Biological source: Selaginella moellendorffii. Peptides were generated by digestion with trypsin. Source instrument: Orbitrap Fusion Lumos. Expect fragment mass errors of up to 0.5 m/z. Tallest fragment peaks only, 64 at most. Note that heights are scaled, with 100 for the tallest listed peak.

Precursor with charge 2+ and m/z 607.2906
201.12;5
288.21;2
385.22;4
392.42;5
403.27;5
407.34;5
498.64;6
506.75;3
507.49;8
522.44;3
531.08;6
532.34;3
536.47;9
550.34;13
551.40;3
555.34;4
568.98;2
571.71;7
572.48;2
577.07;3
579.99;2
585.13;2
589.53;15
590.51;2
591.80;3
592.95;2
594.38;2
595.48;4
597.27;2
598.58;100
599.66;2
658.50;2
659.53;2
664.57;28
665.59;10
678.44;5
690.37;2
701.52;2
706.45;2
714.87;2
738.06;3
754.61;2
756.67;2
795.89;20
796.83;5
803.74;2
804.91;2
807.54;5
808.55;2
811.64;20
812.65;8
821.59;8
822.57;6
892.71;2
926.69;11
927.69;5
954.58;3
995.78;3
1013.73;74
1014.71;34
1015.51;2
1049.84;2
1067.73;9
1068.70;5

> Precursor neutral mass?
Mass (neutral) 1212.567 Da, computed as (m/z − 1.00728) × 2.

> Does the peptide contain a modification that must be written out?
No modifications to list.

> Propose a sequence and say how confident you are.
AESDFGAEFLK - 99%

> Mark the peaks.
598.58 p-H2O²⁺ | 1013.73 y9 | 1014.71 y9+i | 664.57 y6 | 811.64 y7 | 589.53 y5-H2O | 550.34 b5 | 926.69 y8 | 665.59 y6+i | 1067.73 b10 | 536.47 y4 | 507.49 y9²⁺ | 812.65 y7+i | 927.69 y8+i | 807.54 b8 | 678.44 b7 | 407.34 y3 | 1068.70 b10+i | 403.27 b4 | 385.22 b4-H2O | 532.34 b5-H2O | 954.58 b9 | 522.44 a5 | 551.40 b5+i | 288.21 b3 | 808.55 b8+i

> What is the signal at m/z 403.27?
At m/z 403.27: b4, corresponding to the first 4 residues (AESD), charge 1+.

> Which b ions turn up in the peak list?
b3, b4, b5, b7, b8, b9 and b10.

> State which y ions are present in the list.
y3, y4, y6, y7, y8 and y9.